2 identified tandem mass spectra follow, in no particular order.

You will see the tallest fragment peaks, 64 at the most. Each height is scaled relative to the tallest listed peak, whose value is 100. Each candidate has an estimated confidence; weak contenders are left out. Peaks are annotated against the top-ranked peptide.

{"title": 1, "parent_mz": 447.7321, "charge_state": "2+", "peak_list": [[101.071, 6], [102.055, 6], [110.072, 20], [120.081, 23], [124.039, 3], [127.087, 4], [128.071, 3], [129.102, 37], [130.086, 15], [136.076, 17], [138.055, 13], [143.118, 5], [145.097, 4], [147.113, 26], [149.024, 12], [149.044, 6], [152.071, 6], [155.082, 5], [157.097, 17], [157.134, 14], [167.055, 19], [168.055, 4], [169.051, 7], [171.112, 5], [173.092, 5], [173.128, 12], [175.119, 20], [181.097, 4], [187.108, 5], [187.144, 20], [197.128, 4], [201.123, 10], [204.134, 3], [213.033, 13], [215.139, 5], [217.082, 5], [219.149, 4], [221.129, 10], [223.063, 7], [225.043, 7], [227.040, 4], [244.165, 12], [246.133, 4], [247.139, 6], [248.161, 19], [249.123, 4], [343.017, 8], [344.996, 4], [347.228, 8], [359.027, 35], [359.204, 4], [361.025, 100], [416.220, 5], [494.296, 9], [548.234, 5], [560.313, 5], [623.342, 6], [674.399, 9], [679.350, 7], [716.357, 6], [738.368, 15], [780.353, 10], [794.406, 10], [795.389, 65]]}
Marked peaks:
m/z 147.11: y1 +K
m/z 248.16: y2 +T
m/z 347.23: y3 +V
m/z 494.30: y4 +F
m/z 623.34: y5 +E
m/z 738.37: y6 +N[Deamidated]
m/z 795.39: y7 +G
m/z 157.10: b2 +VG
m/z 548.23: b5 +N[Deamidated]EF
m/z 130.09: y1-NH3
m/z 129.10: a2
m/z 102.06: imm(E)
m/z 120.08: imm(F)
Suggested sequence: VGN[Deamidated]EFVTK
Confidence: 0.99
Could also be: none close
Modified residues: deamidation on N3; Order not shown by the fragments: none

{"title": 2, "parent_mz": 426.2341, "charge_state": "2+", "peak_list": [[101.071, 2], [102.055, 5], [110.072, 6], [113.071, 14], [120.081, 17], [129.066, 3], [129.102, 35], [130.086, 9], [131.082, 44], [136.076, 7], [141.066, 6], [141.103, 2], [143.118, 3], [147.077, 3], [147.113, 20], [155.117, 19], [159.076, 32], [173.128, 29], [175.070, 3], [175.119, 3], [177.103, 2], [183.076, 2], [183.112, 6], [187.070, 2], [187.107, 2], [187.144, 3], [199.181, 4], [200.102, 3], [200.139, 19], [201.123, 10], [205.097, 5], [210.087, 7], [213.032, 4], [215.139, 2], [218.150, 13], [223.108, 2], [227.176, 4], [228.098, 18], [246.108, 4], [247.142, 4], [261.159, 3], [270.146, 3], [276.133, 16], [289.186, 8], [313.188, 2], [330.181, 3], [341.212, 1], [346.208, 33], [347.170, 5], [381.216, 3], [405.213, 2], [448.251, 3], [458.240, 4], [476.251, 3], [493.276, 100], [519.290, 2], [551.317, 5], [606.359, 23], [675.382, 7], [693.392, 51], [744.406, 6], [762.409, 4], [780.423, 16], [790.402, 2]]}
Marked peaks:
m/z 147.11: y1 +K
m/z 218.15: y2 +A
m/z 289.19: y3 +A
m/z 346.21: y4 +G
m/z 493.28: y5 +F
m/z 247.14: y5 2+
m/z 606.36: y6 +I
m/z 693.39: y7 +S
m/z 780.42: y8 +S
m/z 159.08: b2 +AS
m/z 246.11: b3 +S
m/z 129.10: y1-H2O
m/z 130.09: y1-NH3
m/z 200.14: y2-H2O
m/z 201.12: y2-NH3
m/z 476.25: y5-NH3
m/z 675.38: y7-H2O
m/z 762.41: y8-H2O
m/z 141.07: b2-H2O
m/z 228.10: b3-H2O
m/z 131.08: a2
m/z 101.07: int(GA-CO)
m/z 129.07: int(GA)
m/z 147.08: int(SS-CO)
m/z 175.07: int(SS)
m/z 177.10: int(FG-CO)
m/z 200.10: int(GAA)
m/z 205.10: int(FG)
m/z 261.16: int(IF)
m/z 276.13: int(FGA)
m/z 347.17: int(FGAA)
m/z 405.21: int(SIFG)
m/z 120.08: imm(F)
Suggested sequence: ASSIFGAAK
Confidence: 0.99
Could also be: none close
Modified residues: none; Order not shown by the fragments: none

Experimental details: The sample was obtained from Danio rerio. 25 larval heads lysed in LYSE buffer with beads and sonication; iST kit (PreOmics) digestion; C18 nano-LC (Ultimate 3000 RSLCnano) on Q Exactive, HCD; MaxQuant label-free quantification. Protein cleavage by trypsin. The experiment used Q Exactive as its mass spectrometer. Note that fragments of known charge are reported as if singly charged.